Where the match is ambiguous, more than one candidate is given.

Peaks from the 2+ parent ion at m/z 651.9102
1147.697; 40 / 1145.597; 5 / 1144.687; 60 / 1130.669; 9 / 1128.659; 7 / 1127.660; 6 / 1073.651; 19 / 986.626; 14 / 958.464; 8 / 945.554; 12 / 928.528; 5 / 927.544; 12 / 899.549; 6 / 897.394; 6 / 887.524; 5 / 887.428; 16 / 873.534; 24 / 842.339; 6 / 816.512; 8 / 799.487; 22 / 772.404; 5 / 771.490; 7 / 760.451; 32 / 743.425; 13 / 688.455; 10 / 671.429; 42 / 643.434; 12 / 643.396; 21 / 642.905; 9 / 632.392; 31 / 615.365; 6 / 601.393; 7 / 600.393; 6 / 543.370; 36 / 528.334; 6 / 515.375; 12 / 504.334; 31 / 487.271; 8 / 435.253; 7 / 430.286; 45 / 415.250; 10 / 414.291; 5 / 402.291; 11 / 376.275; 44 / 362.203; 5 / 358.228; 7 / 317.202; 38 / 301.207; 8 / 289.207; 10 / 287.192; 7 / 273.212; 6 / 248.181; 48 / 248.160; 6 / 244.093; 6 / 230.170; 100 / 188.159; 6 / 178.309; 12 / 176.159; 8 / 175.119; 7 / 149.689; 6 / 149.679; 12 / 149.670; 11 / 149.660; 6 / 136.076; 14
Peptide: [+229.1629]-SLLQQQK[+229.1629], 0.99
Monoisotopic mass: 1301.8073 Da; Share of listed intensity explained: 56%; Bond coverage: 6 of 6; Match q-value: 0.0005; Protein match: Keratin, type II cytoskeletal 8 (Krt8, P11679); Position in protein: 130-136; Protein's organism: Mus musculus; Cleavage: one end was not made by the enzyme
Identified fragments: y1 376.275 | y2 504.334 | y3 632.392 | y4 760.451 | y5 873.534 | y6 986.626 | b1 317.202 | b2 430.286 | b3 543.370 | b4 671.429 | b5 799.487 | b6 927.544 | y3-NH3 615.365 | y4-NH3 743.425 | a1 289.207 | a2 402.291 | a3 515.375 | a4 643.434 | a5 771.490 | a6 899.549 | precursor-H2O^2+ 642.905 | precursor-NH3^2+ 643.396 | whole tag 230.170

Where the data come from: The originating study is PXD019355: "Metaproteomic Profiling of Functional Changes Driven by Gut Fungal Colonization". Species sampled: Mus musculus. Jejunal tissue lysed by bead-beating, trypsin digested, TMT 6-plex labelled, C18 nanoLC 120 min gradient, Orbitrap Fusion Lumos with MS2 and MS3 (SPS) acquisition. The proteins had been digested by trypsin. The mass spectrometer used was Orbitrap Fusion Lumos, with HCD as the fragmentation method.